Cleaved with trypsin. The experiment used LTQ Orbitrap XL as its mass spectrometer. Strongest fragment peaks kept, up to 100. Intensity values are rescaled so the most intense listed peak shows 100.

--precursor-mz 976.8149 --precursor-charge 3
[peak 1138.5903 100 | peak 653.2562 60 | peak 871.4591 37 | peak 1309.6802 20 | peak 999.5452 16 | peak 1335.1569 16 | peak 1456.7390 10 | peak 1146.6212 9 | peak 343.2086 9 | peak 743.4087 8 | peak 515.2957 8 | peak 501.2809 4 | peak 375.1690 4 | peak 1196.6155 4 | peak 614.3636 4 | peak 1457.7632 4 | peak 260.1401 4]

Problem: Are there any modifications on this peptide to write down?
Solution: The answer is no.

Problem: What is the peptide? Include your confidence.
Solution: MKDYDPNNPGNILFYFKQEVTAPAR
Probability: 99%

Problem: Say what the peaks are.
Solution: y20 2+ = 1138.5903, b5 = 653.2562, y8 = 871.4591, y11 = 1309.6802, y9 = 999.5452, y23 2+ = 1335.1569, y12 = 1456.7390, y10 = 1146.6212, y3 = 343.2086, y7 = 743.4087, y5 = 515.2957, b3 = 375.1690, y6 = 614.3636, b2 = 260.1401

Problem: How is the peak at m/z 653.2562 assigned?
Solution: m/z 653.2562 is assigned as b5, that is, the first 5 residues (MKDYD), charge 1+.

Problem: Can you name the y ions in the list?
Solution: y3, y5, y6, y7, y8, y9, y10, y11, y12, y20 and y23.

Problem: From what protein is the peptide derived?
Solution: DUF1329 domain-containing protein (PP_0766, Q88PT2), residues 210 to 234.

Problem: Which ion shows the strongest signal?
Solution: The identity of the m/z 1138.5903 peak is y20 2+: the last 20 residues (PNNPGNILFYFKQEVTAPAR), charge 2+.